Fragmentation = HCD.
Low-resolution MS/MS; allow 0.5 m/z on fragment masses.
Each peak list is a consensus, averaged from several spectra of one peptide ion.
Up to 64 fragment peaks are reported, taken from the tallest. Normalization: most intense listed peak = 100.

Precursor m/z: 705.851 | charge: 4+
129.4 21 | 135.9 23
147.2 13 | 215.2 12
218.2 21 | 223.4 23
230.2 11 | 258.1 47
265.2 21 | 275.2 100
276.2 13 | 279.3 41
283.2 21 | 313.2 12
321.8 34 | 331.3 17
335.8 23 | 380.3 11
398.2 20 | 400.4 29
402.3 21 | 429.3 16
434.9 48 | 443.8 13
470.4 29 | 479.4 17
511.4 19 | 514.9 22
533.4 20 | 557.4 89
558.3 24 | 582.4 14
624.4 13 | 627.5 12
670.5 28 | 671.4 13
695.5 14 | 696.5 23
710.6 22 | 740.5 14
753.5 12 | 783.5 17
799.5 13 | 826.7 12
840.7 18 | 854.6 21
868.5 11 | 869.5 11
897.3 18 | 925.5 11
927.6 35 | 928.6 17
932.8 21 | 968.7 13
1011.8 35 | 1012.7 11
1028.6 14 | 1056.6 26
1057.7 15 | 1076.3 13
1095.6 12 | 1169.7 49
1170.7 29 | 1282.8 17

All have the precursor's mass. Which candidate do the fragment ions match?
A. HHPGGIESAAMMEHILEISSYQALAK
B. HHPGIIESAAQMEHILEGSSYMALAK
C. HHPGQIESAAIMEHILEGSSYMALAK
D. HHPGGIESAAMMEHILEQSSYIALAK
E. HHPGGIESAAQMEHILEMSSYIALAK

The peptide is HHPGQIESAAIMEHILEGSSYMALAK (C).

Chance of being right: 99%
Peak assignments: b2 at 275.2 | b5 at 557.4 | y11 at 1169.7 | b5++ at 279.3 | y9 at 927.6 | y19++ at 1011.8 | b7++ at 400.4 | y11 M+1 at 1170.7 | b6 at 670.5 | y10 at 1056.6 | b5 M+1 at 558.3 | y6 at 696.5 | b6++ at 335.8 | b10++ at 514.9 | y13++ at 710.6 | y4 at 402.3 | y17++ at 932.8 | y2 at 218.2 | y5 at 533.4 | y15++ at 840.7 | y16++ at 897.3 | b9++ at 479.4 | y12 at 1282.8 | y3 at 331.3 | y7 at 783.5 | y9 M+1 at 928.6 | b4 at 429.3 | y10 M+1 at 1057.7 | b10 at 1028.6 | b7 at 799.5 | b8++ at 443.8 | y1 at 147.2 | y20++ at 1076.3 | b6 M+1 at 671.4 | b15++ at 826.7 | b4++ at 215.2 | b8-H2O at 868.5